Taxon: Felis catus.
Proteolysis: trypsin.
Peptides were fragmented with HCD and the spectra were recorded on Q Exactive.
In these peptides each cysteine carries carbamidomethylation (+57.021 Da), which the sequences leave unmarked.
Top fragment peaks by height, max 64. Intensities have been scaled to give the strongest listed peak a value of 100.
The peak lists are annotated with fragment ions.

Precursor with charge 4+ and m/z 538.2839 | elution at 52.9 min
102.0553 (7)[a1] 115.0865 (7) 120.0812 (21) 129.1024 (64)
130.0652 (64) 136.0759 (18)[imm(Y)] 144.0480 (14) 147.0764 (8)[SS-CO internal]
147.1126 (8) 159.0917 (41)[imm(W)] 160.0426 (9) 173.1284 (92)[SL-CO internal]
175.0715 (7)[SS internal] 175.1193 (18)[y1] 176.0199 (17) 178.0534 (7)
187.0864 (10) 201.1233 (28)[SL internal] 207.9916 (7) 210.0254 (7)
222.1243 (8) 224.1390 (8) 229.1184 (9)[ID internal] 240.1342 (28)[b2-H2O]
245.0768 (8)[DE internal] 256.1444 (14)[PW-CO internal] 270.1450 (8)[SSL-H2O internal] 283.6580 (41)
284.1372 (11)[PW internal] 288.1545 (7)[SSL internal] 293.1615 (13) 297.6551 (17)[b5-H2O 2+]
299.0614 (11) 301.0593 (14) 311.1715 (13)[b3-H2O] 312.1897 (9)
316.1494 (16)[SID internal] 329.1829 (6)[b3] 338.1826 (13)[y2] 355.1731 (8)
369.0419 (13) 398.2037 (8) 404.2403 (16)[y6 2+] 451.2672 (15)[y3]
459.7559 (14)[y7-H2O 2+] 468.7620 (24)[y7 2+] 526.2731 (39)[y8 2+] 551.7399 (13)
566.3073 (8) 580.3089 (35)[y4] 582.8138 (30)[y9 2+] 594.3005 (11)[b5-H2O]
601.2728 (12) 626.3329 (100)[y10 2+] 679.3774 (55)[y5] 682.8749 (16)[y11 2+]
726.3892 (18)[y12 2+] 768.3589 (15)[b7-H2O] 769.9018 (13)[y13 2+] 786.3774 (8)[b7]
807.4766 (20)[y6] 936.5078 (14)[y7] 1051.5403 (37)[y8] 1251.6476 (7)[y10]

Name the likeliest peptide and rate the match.
EKAPWSSLSIDEKVELYR
Reliability: secure, 99%

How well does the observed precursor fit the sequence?
Calculation gives m/z 538.2837, hence an error of +0.4 ppm.

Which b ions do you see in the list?
b3 and b7.